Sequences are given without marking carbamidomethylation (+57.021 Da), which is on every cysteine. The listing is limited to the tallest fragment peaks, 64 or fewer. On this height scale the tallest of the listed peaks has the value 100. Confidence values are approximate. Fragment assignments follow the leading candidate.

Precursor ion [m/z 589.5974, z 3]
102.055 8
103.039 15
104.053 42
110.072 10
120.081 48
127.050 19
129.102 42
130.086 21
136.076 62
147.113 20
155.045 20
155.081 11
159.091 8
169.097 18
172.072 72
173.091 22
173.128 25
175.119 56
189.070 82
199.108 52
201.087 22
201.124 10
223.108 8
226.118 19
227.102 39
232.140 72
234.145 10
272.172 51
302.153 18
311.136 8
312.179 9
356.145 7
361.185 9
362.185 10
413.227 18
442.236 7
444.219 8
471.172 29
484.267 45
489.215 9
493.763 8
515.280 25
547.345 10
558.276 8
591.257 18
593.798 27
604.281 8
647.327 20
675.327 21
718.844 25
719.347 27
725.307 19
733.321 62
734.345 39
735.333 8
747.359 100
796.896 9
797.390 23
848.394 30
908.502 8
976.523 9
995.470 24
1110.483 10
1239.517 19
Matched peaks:
y1	175.119
y2	312.179
y3	413.227
y4	484.267
y5	647.327
y7	848.394
y8	995.470
y12++	733.321
y12+++	489.215
b2	189.070
b3	302.153
PEE internal	356.145
PEED internal	471.172
imm E	102.055
imm M	104.053
imm H	110.072
imm F	120.081
imm Y	136.076
Leading candidate: MGLPEEDFNSYATHR, probability 0.99
PTMs: none
Chemical formula: C76H111N21O26S
Mass error: -1.5 ppm
Intensity explained: 36%
Bonds covered: 9 of 14
Measured neutral mass: 1765.770 Da

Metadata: Proteolysis was carried out with trypsin. Precursors were fragmented using HCD; instrument: Q Exactive HF.